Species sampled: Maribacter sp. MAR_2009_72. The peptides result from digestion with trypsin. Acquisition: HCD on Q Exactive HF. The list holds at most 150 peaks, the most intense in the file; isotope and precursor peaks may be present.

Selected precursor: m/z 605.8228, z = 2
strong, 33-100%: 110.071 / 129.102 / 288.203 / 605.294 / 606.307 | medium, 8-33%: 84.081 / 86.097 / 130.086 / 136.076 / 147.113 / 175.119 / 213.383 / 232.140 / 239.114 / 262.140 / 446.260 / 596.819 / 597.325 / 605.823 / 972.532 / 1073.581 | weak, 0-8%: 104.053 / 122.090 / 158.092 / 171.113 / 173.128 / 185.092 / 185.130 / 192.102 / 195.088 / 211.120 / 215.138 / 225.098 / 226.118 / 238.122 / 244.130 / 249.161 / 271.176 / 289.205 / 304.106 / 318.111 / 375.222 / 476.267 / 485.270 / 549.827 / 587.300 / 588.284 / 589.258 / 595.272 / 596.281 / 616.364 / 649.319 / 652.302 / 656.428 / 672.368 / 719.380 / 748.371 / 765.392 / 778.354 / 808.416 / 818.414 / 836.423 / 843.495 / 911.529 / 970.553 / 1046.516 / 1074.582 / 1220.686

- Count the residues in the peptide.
  11 amino acid residues.

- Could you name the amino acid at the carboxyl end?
  Lysine, written K.

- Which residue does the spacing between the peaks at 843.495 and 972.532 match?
  The two peaks differ by 129.037; this matches glutamate (E), residue mass 129.043.

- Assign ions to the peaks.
  147.113 y1 +K, 262.140 y2 +D, 375.222 y3 +L, 446.260 y4 +A, 616.364 y6 +GI, 843.495 y8 +NI, 972.532 y9 +E, 1073.581 y10 +T, 239.114 b2 +HT, 652.302 b6, 765.392 b7 +I, 836.423 b8 +A, 129.102 y1-H2O, 130.086 y1-NH3, 244.130 y2-H2O, 818.414 b8-H2O, 1046.516 b10-H2O, 211.120 a2, 596.819 prec-H2O++, 605.823 prec++, 171.113 internal IG, 185.130 internal IA, 84.081 imm. K-NH3, 86.097 imm. L/I, 110.071 imm. H, 597.325 prec-H2O++ isotope, 1074.582 y10 isotope

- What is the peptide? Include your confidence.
  * HTENIGIALDK - 99%